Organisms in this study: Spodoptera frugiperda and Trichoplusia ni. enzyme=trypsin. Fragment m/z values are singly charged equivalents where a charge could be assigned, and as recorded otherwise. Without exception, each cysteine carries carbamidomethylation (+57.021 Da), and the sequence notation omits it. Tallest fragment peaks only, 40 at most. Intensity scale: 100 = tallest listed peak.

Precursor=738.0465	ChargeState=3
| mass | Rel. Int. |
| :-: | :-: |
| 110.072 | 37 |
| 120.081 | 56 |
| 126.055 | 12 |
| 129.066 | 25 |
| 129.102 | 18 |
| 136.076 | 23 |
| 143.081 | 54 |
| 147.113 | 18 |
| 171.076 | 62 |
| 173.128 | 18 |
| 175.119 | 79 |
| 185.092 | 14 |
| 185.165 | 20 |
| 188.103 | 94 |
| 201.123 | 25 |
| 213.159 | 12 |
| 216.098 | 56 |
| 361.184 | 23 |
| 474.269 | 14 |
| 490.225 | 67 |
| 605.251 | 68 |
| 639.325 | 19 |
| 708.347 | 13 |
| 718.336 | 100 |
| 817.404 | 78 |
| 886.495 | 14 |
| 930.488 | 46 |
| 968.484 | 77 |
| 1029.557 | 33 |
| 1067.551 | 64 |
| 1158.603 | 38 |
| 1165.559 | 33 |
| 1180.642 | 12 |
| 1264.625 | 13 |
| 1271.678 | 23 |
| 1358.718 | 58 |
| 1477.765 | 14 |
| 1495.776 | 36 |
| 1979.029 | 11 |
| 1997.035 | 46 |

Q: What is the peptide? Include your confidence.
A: NTPSFGLHSIEVLVLDEADR
Assignment confidence: confident, 99%

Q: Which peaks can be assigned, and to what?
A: y6 at 718.336, a2 at 188.103, y1 at 175.119, y7 at 817.404, y5 at 605.251, y4 at 490.225, y12 at 1358.718, imm. F at 120.081, b2 at 216.098, y18 at 1997.035, y8 at 930.488, y10 at 1158.603, imm. H at 110.072, y13 at 1495.776, y9 at 1029.557, b11-H2O at 1165.559, internal-SI at 201.123, y3 at 361.184, y11 at 1271.678, internal-VL-CO at 185.165, internal-PSFGLH at 639.325, internal-SI-CO at 173.128, b14-NH3 at 1477.765, internal-PS at 185.092, b12-H2O at 1264.625, internal-VL at 213.159, y18-H2O at 1979.029